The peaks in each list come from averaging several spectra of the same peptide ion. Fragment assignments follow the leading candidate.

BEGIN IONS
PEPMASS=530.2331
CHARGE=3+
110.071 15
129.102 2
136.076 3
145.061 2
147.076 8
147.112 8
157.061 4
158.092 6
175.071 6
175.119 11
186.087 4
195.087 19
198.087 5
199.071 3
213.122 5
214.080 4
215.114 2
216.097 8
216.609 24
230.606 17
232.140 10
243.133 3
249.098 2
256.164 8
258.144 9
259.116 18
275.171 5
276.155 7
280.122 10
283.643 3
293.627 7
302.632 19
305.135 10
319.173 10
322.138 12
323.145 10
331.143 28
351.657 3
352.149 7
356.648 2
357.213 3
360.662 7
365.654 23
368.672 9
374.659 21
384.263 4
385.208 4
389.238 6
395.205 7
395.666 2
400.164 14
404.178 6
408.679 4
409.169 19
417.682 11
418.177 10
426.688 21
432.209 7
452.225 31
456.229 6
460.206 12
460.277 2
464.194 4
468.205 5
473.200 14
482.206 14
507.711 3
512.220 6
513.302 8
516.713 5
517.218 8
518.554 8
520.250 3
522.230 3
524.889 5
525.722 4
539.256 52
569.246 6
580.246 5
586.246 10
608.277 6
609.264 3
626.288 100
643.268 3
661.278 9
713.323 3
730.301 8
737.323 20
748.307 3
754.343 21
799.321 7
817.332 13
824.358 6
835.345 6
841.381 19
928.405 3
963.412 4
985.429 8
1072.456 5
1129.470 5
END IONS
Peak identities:
ion	m/z
y1	175.119
y2	232.140
y3	395.205
y4	452.225
y5	539.256
y6	626.288
y7	754.343
y8	841.381
y9	928.405
y10	985.429
y11	1072.456
y12	1129.470
b2	195.087
b3	323.145
b4	460.206
b4 2+	230.606
b5	517.218
b5 2+	259.116
b6 2+	302.632
b7	661.278
b7 2+	331.143
b8	748.307
b8 2+	374.659
b9	835.345
b9 2+	418.177
b10	963.412
b10 2+	482.206
b11 2+	525.722
b12 2+	569.246
y1-NH3	158.092
y2-NH3	215.114
y5-NH3	522.230
y6-H2O	608.277
y6-NH3	609.264
y7-NH3	737.323
y7-H2O 2+	368.672
y8-NH3	824.358
b3-H2O	305.135
b6-H2O	586.246
b6-H2O 2+	293.627
b7-H2O	643.268
b7-H2O 2+	322.138
b8-H2O	730.301
b8-H2O 2+	365.654
b9-H2O	817.332
b9-H2O 2+	409.169
b10-H2O 2+	473.200
b11-H2O 2+	516.713
a4	432.209
GS internal	145.061
SS-CO internal	147.076
SS-H2O internal	157.061
SS internal	175.071
GQ internal	186.087
SQ-H2O internal	198.087
SQ internal	216.097
imm. H	110.071
imm. Y	136.076
Proposed peptide: HGQHGSGSSQSSGYGR 99%
Chemical formula: C62H93N25O25 | Calculated mass: 1587.6774 Da | Share of listed intensity explained: 73% | Bond coverage: 14 of 15 | Protein: Hornerin (HRNR, Q86YZ3) | Species: Homo sapiens

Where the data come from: Organism of origin: Homo sapiens. Fragmentation was carried out by HCD.